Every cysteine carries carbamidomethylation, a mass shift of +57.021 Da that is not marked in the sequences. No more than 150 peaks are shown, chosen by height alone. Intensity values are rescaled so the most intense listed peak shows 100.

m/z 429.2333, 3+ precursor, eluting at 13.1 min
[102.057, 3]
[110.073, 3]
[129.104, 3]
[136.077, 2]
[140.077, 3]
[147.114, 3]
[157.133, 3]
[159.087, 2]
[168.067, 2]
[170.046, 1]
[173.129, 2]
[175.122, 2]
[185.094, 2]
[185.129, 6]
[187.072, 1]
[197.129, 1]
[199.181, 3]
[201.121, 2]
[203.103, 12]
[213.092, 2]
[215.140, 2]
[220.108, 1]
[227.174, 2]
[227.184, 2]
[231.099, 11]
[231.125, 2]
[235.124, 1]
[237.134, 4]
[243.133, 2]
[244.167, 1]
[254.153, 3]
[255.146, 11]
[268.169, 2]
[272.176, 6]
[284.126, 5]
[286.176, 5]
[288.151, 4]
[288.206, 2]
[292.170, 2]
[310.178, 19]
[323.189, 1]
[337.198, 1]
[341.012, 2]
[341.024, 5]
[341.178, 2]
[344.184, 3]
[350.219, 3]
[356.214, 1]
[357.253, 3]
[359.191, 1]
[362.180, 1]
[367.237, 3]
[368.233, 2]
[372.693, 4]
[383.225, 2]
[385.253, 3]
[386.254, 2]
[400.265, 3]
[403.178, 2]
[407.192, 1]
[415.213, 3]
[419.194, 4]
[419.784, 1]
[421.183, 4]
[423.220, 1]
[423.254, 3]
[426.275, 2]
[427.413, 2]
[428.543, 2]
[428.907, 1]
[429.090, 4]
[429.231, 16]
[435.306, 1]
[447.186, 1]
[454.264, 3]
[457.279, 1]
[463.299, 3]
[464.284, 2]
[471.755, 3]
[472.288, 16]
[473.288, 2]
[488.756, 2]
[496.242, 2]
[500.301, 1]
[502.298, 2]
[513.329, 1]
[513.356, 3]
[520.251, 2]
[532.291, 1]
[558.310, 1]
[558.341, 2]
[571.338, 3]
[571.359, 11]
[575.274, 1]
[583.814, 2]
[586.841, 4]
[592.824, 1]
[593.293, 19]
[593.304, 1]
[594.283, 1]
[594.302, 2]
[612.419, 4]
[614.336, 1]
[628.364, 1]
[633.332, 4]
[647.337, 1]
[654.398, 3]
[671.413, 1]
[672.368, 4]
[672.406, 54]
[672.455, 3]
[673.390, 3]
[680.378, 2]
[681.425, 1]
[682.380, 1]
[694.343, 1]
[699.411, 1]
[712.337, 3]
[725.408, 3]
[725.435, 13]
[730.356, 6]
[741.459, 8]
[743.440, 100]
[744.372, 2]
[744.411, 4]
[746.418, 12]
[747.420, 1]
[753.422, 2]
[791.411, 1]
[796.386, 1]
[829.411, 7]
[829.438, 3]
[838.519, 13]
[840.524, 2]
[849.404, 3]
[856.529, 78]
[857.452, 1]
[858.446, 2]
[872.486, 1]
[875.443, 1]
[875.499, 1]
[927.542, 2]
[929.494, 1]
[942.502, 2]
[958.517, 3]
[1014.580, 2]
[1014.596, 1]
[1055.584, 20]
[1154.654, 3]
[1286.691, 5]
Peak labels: 1055.584 is y9+, 310.178 is y2+, 593.293 is y5+, 429.231 is precursor+++, 203.103 is a2+, 231.099 is b2+, 829.411 is y7+, 730.356 is y6+, 415.213 is y7++, 471.755 is y8++, 110.073 is Imm-H, 712.337 is y6-H2O+, 344.184 is b3+, 147.114 is y1+, 958.517 is b9-H2O+, 129.104 is y1-H2O+, 942.502 is y8+, 496.242 is y4+, 136.077 is Imm-Y, 488.756 is b9++, 583.814 is y10-H2O++, 407.192 is y3-H2O+, 423.220 is precursor-H2O+++, 575.274 is y5-H2O+, 592.824 is y10++
Suggested sequence: TELIVHPADYK
Match confidence: 90%
Other candidates: none found
PTMs: none
Precursor error: +5.2 ppm
Share of listed intensity explained: 20%
Backbone bonds with an ion: 9 of 10
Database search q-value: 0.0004
Neutral mass: 1284.678 Da

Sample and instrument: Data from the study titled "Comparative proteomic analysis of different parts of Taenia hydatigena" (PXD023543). Sample organism: Taenia hydatigena. The peptides come from proteins digested with trypsin. The mass spectrometer was TripleTOF 5600.